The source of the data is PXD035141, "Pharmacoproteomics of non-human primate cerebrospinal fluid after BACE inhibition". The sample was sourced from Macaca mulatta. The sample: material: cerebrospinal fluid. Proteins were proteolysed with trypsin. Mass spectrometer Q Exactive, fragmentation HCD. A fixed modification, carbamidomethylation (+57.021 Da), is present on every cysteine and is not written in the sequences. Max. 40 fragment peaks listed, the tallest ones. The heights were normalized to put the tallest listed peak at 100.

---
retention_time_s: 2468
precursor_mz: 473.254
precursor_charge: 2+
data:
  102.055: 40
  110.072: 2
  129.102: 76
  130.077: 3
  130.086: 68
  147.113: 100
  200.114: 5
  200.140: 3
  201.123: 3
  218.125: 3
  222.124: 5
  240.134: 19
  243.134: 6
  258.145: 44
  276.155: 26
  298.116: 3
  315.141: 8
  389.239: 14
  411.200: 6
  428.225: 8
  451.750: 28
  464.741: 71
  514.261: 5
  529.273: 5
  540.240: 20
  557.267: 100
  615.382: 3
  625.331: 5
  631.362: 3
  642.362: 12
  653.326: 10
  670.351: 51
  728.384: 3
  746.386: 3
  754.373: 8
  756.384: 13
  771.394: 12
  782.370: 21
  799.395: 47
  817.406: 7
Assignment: [+43.0058]-RDLEIEK 0.90
Modified residues: carbamylation on the N-terminus
Elemental formula: C39H68N12O15
Theoretical neutral mass: 944.4927 Da
Explained intensity: 86%
Bond coverage: 6 of 6
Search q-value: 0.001
Observed mass: 944.493 Da
Annotated peaks: 147.113 is y(1); 557.267 is b(4); 129.102 is y(1)-H2O; 464.741 is parent-NH3++; 130.086 is y(1)-NH3; 670.351 is b(5); 799.395 is b(6); 258.145 is y(2)-H2O; 102.055 is immonium E; 276.155 is y(2); 782.370 is b(6)-NH3; 540.240 is b(4)-NH3; 389.239 is y(3); 771.394 is a(6); 653.326 is b(5)-NH3; 428.225 is b(3); 315.141 is b(2); 243.134 is internal-LE; 411.200 is b(3)-NH3; 529.273 is a(4); 200.114 is b(1); 631.362 is y(5); 298.116 is b(2)-NH3; 728.384 is y(6)-H2O; 746.386 is y(6)